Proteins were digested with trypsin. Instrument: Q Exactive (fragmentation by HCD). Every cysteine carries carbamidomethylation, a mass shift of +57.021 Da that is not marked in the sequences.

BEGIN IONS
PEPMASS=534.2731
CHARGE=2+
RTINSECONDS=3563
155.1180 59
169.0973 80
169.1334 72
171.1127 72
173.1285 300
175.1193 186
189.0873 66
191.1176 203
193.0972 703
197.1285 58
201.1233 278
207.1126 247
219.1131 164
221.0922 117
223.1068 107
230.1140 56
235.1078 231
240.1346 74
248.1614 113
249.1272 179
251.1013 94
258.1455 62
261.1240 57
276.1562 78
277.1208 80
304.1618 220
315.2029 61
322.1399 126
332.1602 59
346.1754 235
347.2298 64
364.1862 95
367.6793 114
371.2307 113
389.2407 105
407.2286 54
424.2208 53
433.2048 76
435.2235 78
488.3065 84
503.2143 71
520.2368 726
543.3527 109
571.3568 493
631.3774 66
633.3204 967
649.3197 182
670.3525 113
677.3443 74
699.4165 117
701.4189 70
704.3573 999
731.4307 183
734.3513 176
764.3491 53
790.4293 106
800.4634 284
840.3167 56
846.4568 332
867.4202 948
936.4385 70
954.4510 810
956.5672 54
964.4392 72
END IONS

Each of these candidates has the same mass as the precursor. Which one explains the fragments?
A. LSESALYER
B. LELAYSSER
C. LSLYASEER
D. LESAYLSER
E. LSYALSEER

E
In terms of matched b and y ions, the counts are 5 for A, 4 for B, 7 for C, 4 for D and 11 for E.

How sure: almost certain, 99%
What each peak is: 173.1285 [a2], 175.1193 [y1], 201.1233 [b2], 207.1126 [int. YA-CO], 223.1068 [int. SY-CO], 235.1078 [int. YA], 251.1013 [int. SY], 304.1618 [y2], 322.1399 [int. SYA], 346.1754 [b3-H2O], 364.1862 [b3], 407.2286 [a4], 433.2048 [y3], 435.2235 [b4], 503.2143 [y4-NH3], 520.2368 [y4], 633.3204 [y5], 704.3573 [y6], 867.4202 [y7], 936.4385 [y8-H2O], 954.4510 [y8]